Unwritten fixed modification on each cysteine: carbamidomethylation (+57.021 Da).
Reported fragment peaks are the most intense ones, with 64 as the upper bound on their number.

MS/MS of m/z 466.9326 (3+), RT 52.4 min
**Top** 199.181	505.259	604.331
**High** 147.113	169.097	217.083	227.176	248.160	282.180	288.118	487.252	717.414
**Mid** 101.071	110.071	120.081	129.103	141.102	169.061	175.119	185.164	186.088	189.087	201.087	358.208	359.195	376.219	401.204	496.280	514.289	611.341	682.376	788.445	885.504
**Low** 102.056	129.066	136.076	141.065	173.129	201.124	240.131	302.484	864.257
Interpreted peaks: 101.07 imm. Q, 102.06 imm. E, 129.10 y1-H2O, 141.10 int(AP-CO), 147.11 y1, 169.10 int(AP), 173.13 int(LS-CO), 189.09 int(SE-CO), 199.18 a2, 201.09 int(EA), 201.12 int(LS), 217.08 int(SE), 227.18 b2, 248.16 y2, 282.18 int(PAL), 288.12 int(SEA), 358.21 y3-H2O, 359.20 y3-NH3, 376.22 y3, 401.20 int(LSEA), 487.25 y4-H2O, 496.28 b5-H2O, 505.26 y4, 514.29 b5, 604.33 y5, 611.34 b6, 682.38 b7, 717.41 y6, 788.45 y7, 885.50 y8
Proposed peptide: LLSEAPALVEQTK (confident)
Formula: C62H107N15O21
Theoretical neutral mass: 1397.7766 Da
Cleavages seen: 9 of 12
Measured neutral mass: 1397.776 Da

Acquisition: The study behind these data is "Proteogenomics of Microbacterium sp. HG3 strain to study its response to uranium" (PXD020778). The sample comes from Microbacterium sp. Sample details: strain: HG3. Digested with trypsin. Spectrometer: Q Exactive HF.